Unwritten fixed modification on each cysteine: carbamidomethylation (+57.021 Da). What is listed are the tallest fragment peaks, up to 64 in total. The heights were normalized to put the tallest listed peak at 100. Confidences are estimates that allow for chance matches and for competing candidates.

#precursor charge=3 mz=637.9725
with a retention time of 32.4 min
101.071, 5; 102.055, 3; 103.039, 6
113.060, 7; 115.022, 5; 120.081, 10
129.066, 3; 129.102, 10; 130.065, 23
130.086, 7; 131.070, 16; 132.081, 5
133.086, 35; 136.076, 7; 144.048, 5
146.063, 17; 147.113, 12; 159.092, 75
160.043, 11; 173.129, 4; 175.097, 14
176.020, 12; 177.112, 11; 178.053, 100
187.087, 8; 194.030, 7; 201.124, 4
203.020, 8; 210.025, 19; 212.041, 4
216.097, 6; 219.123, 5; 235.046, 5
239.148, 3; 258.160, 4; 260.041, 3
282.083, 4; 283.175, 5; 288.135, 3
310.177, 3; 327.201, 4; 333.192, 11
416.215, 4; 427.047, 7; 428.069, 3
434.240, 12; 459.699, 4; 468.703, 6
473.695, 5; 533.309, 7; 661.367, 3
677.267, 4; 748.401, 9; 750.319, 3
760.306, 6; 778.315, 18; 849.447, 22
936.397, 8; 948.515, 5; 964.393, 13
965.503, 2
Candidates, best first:
1. CERSSGTWVTSQVTWK [near certain]
Modifications: only the fixed ones | Chemical formula: C82H126N24O27S | Calculated mass: 1910.8945 Da | Error: +0.6 ppm | Explained intensity: 37% | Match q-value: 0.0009 | Protein match: GON domain-containing protein (A0A1I8G1P9) | Protein's organism: Macrostomum lignano | Neutral mass: 1910.896 Da | Order not shown by the fragments: C1-G6
Fragment ions: 101.07 -> imm Q; 102.06 -> imm E; 129.10 -> y1-H2O; 130.09 -> y1-NH3; 147.11 -> y1; 159.09 -> imm W; 333.19 -> y2; 416.22 -> VTSQ internal; 434.24 -> y3; 473.70 -> b8-H2O^2; 533.31 -> y4; 661.37 -> y5; 677.27 -> b6; 748.40 -> y6; 750.32 -> a7; 760.31 -> b7-H2O; 778.32 -> b7; 849.45 -> y7; 936.40 -> a8; 948.52 -> y8; 964.39 -> b8

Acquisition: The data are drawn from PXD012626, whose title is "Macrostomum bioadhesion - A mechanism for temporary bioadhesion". Source species: Macrostomum lignano. Sample details: strain: DV1; material: adhesive footprints. Protease: trypsin. Spectra were acquired by HCD fragmentation; the instrument was Q Exactive.